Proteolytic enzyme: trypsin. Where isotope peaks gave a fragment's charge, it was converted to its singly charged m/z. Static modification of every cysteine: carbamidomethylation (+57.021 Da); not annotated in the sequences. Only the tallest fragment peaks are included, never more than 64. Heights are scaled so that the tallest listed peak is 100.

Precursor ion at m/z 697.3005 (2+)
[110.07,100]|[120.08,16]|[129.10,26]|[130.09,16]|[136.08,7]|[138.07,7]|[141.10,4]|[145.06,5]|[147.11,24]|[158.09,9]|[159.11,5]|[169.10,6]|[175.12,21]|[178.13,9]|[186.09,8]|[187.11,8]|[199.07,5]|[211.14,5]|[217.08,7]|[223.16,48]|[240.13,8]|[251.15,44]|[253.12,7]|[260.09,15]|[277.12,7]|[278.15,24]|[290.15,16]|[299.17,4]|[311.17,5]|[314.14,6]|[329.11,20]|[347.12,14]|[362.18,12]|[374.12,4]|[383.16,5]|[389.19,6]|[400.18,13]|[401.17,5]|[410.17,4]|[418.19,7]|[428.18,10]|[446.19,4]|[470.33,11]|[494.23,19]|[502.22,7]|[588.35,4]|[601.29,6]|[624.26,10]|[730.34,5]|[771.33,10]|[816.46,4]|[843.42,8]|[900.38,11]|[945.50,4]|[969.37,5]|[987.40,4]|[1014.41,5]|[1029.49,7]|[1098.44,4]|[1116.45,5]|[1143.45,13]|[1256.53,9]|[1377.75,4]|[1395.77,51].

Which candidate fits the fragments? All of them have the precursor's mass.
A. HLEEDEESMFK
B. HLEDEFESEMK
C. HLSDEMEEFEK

B.

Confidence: 0.99
Fragment annotation:
110.07 → immonium H
120.08 → immonium F
129.10 → y1-H2O
130.09 → y1-NH3
147.11 → y1
199.07 → int(ES-H2O)
217.08 → int(ES)
223.16 → a2
251.15 → b2
277.12 → int(EF)
278.15 → y2
362.18 → b3-H2O
374.12 → int(EDE)
389.19 → y3-H2O
494.23 → y4
624.26 → b5
771.33 → b6
900.38 → b7
987.40 → b8
1014.41 → y8
1098.44 → b9-H2O
1116.45 → b9
1143.45 → y9
1256.53 → y10